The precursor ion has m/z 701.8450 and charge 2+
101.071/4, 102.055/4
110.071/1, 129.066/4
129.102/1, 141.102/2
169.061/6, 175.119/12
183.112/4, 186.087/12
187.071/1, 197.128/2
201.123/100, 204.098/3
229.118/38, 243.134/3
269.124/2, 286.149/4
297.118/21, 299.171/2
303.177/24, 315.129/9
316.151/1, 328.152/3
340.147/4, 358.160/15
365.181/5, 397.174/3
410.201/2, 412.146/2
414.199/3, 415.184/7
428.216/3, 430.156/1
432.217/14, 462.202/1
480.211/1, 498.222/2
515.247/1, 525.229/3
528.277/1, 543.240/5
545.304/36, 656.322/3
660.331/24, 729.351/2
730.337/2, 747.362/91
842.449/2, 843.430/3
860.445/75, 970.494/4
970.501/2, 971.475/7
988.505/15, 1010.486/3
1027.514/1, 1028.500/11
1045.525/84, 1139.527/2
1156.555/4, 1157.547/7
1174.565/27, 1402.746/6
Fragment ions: 175.12 y1 +R; 303.18 y2 +Q; 432.22 y3 +E; 545.30 y4 +L; 660.33 y5 +D; 747.36 y6 +S; 860.45 y7 +L; 988.51 y8 +Q; 1045.53 y9 +G; 1174.57 y10 +E; 229.12 b2 +DL; 358.16 b3 +E; 415.18 b4 +G; 543.24 b5 +Q; 656.32 b6 +L; 971.48 b9 +SDL; 286.15 y2-NH3; 528.28 y4-NH3; 729.35 y6-H2O; 730.34 y6-NH3; 365.18 y6-H2O++; 970.49 y8-H2O; 1027.51 y9-H2O; 1028.50 y9-NH3; 1156.56 y10-H2O; 1157.55 y10-NH3; 340.15 b3-H2O; 397.17 b4-H2O; 525.23 b5-H2O; 201.12 a2; 515.25 a5; 169.06 EG-H2O internal; 186.09 GQ internal; 187.07 EG internal; 243.13 LE internal; 297.12 EGQ-H2O internal; 299.17 GQL internal; 315.13 EGQ internal; 316.15 LSD internal; 428.22 LEGQ internal; 101.07 immonium Q; 102.06 immonium E
Rank 1: DLEGQLSDLEQR (prob. 99%)
Modifications: none; Chemical formula: C57H95N17O24; Calculated monoisotopic mass: 1401.6736 Da; Intensity explained: 93%; Bonds covered: 10 of 11; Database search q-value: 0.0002; Precursor neutral mass: 1401.675 Da

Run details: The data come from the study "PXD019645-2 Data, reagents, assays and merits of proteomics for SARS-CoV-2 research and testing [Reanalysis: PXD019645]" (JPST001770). Digestion was done with trypsin. Instrument of acquisition: Orbitrap Fusion Lumos.